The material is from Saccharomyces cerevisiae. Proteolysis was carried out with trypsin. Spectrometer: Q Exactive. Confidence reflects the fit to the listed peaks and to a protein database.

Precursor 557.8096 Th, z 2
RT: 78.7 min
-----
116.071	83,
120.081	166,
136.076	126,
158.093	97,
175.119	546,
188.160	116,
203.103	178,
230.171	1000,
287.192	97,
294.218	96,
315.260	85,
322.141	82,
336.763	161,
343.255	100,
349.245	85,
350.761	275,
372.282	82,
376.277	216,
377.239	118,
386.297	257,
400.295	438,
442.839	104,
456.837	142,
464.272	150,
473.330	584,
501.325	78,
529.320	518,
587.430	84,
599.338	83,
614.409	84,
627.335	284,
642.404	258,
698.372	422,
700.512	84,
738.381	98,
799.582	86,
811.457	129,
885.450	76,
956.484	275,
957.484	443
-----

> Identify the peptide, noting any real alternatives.
(+229.16)-FSYALER, probability 99%

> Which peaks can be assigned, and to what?
175.119 is y1; 738.381 is y6; 377.239 is b1; 464.272 is b2; 627.335 is b3; 698.372 is b4; 811.457 is b5; 158.093 is y1-17; 349.245 is a1; 599.338 is a3; 322.141 is internal SYA; 120.081 is imm. F; 136.076 is imm. Y; 230.171 is whole tag